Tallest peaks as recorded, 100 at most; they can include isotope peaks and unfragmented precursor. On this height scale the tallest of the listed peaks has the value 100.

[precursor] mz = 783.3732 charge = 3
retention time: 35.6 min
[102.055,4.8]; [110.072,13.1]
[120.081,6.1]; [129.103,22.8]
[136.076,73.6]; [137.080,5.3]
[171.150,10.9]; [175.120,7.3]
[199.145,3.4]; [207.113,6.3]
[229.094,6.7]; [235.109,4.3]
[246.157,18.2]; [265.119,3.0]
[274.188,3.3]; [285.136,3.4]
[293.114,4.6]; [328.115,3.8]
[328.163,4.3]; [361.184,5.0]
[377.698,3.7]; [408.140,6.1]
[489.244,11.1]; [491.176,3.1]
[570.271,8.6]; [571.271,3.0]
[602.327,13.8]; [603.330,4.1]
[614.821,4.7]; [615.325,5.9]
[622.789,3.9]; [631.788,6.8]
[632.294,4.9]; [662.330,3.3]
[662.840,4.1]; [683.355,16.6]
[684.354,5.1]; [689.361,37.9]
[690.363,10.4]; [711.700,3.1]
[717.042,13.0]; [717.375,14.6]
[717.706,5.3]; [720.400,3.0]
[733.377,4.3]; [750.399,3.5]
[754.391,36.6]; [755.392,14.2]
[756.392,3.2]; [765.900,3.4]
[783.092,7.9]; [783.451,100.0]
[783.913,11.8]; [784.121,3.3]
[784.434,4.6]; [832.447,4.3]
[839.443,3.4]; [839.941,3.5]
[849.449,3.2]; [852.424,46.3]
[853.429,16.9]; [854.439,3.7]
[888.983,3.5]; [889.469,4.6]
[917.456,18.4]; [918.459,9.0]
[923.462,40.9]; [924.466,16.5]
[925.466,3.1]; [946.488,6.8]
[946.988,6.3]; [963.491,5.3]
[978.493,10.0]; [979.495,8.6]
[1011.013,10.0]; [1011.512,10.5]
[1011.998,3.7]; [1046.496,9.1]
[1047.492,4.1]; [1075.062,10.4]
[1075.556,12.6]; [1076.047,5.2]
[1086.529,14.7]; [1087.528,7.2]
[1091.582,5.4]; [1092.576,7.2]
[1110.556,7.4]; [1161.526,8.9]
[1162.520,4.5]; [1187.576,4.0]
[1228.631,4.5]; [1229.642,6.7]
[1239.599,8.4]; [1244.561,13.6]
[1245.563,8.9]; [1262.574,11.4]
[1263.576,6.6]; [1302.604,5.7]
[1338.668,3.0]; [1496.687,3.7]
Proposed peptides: {"HFGLDIAYEDTYAYSLQDAR": "almost certain, 99%"}
Mods: none; Monoisotopic mass: 2347.0757 Da; Bonds covered: 16 of 19; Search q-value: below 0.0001; Protein match: Phosphate acetyltransferase (pta, Q726S7); Location: 59-78; Protein's organism: Nitratidesulfovibrio vulgaris; Stretches of unproven order: H1-F2, G3-D5
Identified fragments: 175.120 [y1]; 246.157 [y2]; 361.184 [y3]; 489.244 [y4]; 602.327 [y5]; 689.361 [y6]; 852.424 [y7]; 923.462 [y8]; 1086.529 [y9]; 1187.576 [y10]; 1302.604 [y11]; 285.136 [b2]; 570.271 [b5]; 683.355 [b6]; 754.391 [b7]; 377.698 [b7++]; 917.456 [b8]; 1046.496 [b9]; 1161.526 [b10]; 1262.574 [b11]; 631.788 [b11++]; 1496.687 [b13]; 1244.561 [b11-H2O]; 622.789 [b11-H2O++]; 207.113 [int(AY-CO)]; 235.109 [int(AY)]; 265.119 [int(TY)]; 293.114 [int(YE)]; 408.140 [int(YED)]; 102.055 [immonium E]; 110.072 [immonium H]; 120.081 [immonium F]; 136.076 [immonium Y]; 137.080 [immonium Y isotope]; 571.271 [b5 isotope]; 603.330 [y5 isotope]; 632.294 [b11++ isotope]; 684.354 [b6 isotope]; 690.363 [y6 isotope]; 755.392 [b7 isotope]; 756.392 [b7 2nd isotope]; 853.429 [y7 isotope]; 854.439 [y7 2nd isotope]; 918.459 [b8 isotope]; 924.466 [y8 isotope]; 925.466 [y8 2nd isotope]; 1047.492 [b9 isotope]; 1087.528 [y9 isotope]; 1162.520 [b10 isotope]; 1245.563 [b11-H2O isotope]; 1263.576 [b11 isotope]
Probably co-isolated: NNVEFMVADEASLK [z=2] - 229.094 [b2]; 328.163 [b3]; 733.377 [y7]; 832.447 [y8]; 963.491 [y9]; 1110.556 [y10]; 1239.599 [y11]; 1338.668 [y12]

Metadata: Organisms in this study: Nitratidesulfovibrio vulgaris str. Hildenborough and Methanococcus maripaludis S2. Sample conditions: material: whole cells; medium: CCMA medium, anaerobic, 37 °C; time: stationary phase. The proteins were cleaved with trypsin. Tandem mass spectra were obtained on Orbitrap Exploris 480 by means of HCD fragmentation.